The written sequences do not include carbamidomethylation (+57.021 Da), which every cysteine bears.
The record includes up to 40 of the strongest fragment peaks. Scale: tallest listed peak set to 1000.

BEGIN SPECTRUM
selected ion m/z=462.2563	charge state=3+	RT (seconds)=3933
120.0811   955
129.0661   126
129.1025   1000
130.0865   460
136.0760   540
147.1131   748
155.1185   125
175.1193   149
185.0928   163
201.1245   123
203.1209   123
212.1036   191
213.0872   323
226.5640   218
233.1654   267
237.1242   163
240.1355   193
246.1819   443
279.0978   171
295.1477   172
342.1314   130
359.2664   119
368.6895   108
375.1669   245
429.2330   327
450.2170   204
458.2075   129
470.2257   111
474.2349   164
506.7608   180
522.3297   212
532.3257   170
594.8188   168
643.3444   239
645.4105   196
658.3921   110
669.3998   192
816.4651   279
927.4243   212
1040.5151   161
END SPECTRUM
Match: VPDEKFFYIVK
Probability correct: 99%
Runners-up: none in contention
Modified residues: none
Molecular formula: C69H101N13O17
Calculated monoisotopic mass: 1383.7438 Da
Mass error: +2.3 ppm
Intensity explained: 63%
Cleavages seen: 8 of 10
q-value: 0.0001
Protein's organism: Fervidobacterium pennivorans
Precursor neutral mass: 1383.747 Da
Annotation:
imm F: 120.08
y1-H2O: 129.10
y1-NH3: 130.09
imm Y: 136.08
y1: 147.11
int. PD-CO: 185.09
int. PD: 213.09
y2: 246.18
int. PDE: 342.13
y3: 359.27
y10+++: 429.23
int. FFY: 458.21
int. PDEK: 470.23
y4: 522.33
y9++: 594.82
y10++: 643.34
y5: 669.40
y6: 816.47

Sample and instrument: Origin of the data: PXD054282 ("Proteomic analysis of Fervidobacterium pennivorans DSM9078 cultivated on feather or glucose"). Sample origin: Fervidobacterium pennivorans DSM 9078. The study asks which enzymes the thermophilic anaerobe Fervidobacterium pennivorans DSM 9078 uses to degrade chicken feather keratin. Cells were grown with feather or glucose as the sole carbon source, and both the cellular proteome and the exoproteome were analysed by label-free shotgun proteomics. Recorded for this sample: strain: DSM 9078; genome: CP003260. The protein sample was treated with trypsin for digestion. What were the spectra measured on? Orbitrap Exploris 480.